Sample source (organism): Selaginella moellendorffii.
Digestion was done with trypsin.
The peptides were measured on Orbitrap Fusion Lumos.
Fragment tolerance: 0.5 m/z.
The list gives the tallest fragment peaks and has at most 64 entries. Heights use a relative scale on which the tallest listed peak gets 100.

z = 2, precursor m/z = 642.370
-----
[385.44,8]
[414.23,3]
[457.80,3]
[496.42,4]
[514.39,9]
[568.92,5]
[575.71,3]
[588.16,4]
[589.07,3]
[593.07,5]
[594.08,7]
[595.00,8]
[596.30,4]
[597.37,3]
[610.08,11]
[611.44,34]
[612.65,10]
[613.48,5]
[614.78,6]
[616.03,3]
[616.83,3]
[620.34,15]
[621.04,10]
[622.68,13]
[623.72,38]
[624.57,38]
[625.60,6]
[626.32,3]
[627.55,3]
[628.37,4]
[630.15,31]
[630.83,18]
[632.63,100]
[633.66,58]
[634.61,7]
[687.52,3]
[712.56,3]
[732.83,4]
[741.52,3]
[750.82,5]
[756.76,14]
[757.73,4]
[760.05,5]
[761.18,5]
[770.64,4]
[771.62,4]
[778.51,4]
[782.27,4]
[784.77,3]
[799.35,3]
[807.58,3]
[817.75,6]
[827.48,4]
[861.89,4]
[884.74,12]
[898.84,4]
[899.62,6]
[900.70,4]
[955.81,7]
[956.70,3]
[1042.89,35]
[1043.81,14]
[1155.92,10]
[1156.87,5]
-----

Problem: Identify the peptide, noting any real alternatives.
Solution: KISAQLEEPIR
Conf.: 0.99
Lower-ranked matches: -

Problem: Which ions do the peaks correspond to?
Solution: y3 385.44 | y4 514.39 | y6 756.76 | y7 884.74 | y8 955.81 | y9 1042.89 | y10 1155.92 | b7 770.64 | b8 899.62 | b6-H2O 623.72 | b6-NH3 624.57 | y6 13C 757.73 | b8 13C 900.70 | y8 13C 956.70 | y9 13C 1043.81 | y10 13C 1156.87

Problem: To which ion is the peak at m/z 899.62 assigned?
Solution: m/z 899.62 = b8; the first 8 residues (KISAQLEE), charge 1+.

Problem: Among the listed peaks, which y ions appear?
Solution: y3, y4, y6, y7, y8, y9 and y10.

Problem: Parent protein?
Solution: CRAL-TRIO domain-containing protein (SELMODRAFT_450422, D8RCE9), residues 294 to 304; it is shared, with other genes numbering 1.

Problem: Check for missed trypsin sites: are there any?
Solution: Yes, 1; the enzyme did not cut after K1.